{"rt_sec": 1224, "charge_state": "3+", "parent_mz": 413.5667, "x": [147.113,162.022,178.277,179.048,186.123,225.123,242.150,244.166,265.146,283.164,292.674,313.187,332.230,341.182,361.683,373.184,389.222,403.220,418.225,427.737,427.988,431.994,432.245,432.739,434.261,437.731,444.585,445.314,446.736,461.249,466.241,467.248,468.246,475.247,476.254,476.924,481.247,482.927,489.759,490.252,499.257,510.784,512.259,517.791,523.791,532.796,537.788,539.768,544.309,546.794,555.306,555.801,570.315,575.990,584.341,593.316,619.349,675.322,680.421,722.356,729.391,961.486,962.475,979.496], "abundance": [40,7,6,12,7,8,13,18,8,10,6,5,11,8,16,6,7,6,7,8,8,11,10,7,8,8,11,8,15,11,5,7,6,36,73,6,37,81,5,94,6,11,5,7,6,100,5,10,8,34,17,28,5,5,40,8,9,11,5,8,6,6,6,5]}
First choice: TRDRYISSLK (prob. 0.99)
Backbone bonds with an ion: 6 of 9
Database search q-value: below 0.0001
Neutral mass: 1237.678 Da
Order not fixed by the main ion series: T1-D3, Y5-I6
Annotated peaks:
- y1, 147.113
- y4, 434.261
- b3, 373.184
- b4^2, 265.146
- b6^2, 403.220
- b7^2, 446.736
- b8, 979.496
- b8^2, 490.252
- b9^2, 546.794
- b4-NH3, 512.259
- b5-NH3, 675.322
- b7-H2O^2, 437.731
- b8-H2O, 961.486
- b8-NH3, 962.475
- b8-H2O^2, 481.247
- b9-H2O^2, 537.788

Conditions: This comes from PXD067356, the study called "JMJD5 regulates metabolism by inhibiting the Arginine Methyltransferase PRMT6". Species listed for the study: Homo sapiens and Mus musculus. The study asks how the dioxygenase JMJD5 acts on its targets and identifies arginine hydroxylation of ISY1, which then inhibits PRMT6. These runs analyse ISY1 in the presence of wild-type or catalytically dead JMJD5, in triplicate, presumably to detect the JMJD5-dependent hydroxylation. Experimental condition: genotype: JMJD5 catalytically dead mutant. The proteins were cleaved with trypsin. The instrument was Orbitrap Fusion Lumos, and the fragmentation method was HCD.